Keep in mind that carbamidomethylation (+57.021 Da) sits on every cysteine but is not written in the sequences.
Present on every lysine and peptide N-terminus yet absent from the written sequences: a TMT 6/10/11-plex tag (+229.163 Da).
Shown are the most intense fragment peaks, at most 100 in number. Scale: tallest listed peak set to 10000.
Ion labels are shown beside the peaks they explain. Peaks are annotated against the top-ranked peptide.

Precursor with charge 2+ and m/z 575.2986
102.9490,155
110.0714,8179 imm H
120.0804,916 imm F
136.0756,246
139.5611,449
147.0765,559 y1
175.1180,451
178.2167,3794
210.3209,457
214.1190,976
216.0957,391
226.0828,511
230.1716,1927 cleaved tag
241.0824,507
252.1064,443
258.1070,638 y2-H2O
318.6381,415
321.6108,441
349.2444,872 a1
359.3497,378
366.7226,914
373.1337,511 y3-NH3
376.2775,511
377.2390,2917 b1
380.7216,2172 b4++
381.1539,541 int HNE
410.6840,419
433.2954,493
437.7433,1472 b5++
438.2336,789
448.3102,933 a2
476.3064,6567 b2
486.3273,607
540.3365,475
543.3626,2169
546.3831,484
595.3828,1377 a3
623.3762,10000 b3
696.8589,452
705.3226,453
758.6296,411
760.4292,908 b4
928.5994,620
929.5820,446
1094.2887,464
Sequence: FVFHNEQ - 0.95
Modified residues: only the fixed ones
Elemental formula: C51[13C]4H77N12[15N]O14
Calculated monoisotopic mass: 1148.5817 Da
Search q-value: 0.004
From protein: Four and a half LIM domains protein 1 (Fhl1, P97447)
Protein positions: 264-270
Protein's organism: Mus musculus
Stretches of unproven order: none

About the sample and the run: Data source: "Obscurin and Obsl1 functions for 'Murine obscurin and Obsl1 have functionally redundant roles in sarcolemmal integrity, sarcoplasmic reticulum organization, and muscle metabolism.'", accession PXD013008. Species sampled: Mus musculus. Recorded for this sample: run type: fraction series; material: soleus muscle. Protein cleavage by trypsin. MS/MS on LTQ Orbitrap Elite, fragmentation by HCD.